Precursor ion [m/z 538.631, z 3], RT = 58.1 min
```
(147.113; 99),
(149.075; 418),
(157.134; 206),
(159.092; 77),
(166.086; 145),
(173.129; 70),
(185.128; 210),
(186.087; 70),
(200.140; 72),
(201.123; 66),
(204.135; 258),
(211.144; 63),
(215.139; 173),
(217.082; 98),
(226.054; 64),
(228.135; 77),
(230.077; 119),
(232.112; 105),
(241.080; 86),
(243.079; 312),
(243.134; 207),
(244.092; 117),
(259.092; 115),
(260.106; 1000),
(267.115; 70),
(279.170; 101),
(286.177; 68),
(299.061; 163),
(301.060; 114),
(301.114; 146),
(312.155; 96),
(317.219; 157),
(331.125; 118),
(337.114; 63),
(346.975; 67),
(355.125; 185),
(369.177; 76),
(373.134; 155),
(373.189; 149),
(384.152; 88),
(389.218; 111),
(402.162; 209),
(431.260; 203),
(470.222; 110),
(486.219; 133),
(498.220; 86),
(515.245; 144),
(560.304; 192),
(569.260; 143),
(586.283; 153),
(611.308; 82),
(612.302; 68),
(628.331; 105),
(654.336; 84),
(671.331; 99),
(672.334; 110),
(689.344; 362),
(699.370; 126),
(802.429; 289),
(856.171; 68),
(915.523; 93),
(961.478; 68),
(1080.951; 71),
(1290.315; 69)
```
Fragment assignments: 147.113 is y1; 157.134 is a2; 185.128 is b2; 204.135 is y2; 286.177 is int ALT; 301.114 is int DNA; 317.219 is y3; 331.125 is int TDN; 355.125 is int EEN-H2O; 373.134 is int EEN; 402.162 is int TDNA; 431.260 is y4; 486.219 is int IEEN; 560.304 is y5; 611.308 is b6-NH3; 628.331 is b6; 671.331 is y6-H2O; 689.344 is y6; 699.370 is b7; 802.429 is y7; 915.523 is y8
Possible sequences:
1) IALTDNAIIEENLGK, secure, 99%
Mods: none; Formula: C70H120N18O25; Theoretical neutral mass: 1612.8672 Da; Share of listed intensity explained: 38%; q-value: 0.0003; Precursor neutral mass: 1612.871 Da

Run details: The origin of the sample is Madurella mycetomatis. Madurella mycetomatis grain formation was studied in a Galleria mellonella larval infection model by transcriptomics. The sample: strain: MM55; material: mycelia; treatment: iron limitation; time: 7 days; medium: iron-deplete yeast nitrogen base with glucose and glutamine, pH 6.5; extract: SDS lysate, FASP tryptic digest. Cleavage enzyme: trypsin. Acquired on Q Exactive with HCD.